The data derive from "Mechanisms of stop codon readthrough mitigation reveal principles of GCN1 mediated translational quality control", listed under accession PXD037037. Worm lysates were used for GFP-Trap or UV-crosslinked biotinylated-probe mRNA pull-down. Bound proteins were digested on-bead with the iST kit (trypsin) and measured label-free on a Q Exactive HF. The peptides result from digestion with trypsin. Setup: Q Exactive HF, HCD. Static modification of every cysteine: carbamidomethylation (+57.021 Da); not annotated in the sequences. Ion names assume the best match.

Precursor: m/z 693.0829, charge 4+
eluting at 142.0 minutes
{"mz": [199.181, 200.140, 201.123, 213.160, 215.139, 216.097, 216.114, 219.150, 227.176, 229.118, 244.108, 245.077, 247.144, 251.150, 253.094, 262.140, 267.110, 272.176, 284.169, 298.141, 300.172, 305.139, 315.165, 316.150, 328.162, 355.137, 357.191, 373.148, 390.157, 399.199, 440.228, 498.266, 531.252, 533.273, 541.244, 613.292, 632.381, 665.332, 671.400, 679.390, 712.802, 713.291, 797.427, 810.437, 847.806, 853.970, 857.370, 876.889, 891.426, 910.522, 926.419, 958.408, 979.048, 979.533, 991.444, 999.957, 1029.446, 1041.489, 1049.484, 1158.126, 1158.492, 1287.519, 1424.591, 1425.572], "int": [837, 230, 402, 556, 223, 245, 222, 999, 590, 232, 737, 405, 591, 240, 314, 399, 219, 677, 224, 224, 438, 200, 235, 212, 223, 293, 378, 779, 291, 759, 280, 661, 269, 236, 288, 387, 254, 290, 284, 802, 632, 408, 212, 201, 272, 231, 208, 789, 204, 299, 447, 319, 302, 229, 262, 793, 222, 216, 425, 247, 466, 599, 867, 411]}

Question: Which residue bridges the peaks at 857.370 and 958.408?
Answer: Observed difference: 101.038. Matching residue: threonine (T). Residue mass: 101.048.

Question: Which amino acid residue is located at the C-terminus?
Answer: K, that is, lysine.

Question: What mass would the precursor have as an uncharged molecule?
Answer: A neutral mass of 2768.302 Da follows from (m/z − 1.00728) × 4.

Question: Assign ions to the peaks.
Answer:
- 262.140: y2 +DK
- 399.199: y3 +H
- 498.266: y4 +V
- 613.292: y5 +D
- 857.370: y7 +ED
- 958.408: y8 +T
- 1029.446: y9 +A
- 1158.492: y10 +E
- 1287.519: y11 +E
- 1424.591: y12 +H
- 712.802: y12^2+
- 876.889: y15^2+ +TNI
- 926.419: y16^2+ +V
- 999.957: y17^2+ +F
- 1049.484: y18^2+ +V
- 316.150: b3 +SVE
- 991.444: y17-NH3^2+
- 298.141: b3-H2O
- 541.244: b5-H2O
- 315.165: internal-VTN
- 355.137: internal-EGW-H2O
- 357.191: internal-GWI
- 373.148: internal-EGW

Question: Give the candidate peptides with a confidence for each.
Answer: SVEGWIVFVTNIHEEATEDDVHDK (99%)

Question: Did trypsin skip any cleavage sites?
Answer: Zero missed sites.

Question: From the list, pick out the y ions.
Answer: y2, y3, y4, y5, y7, y8, y9, y10, y11, y12, y15, y16, y17 and y18.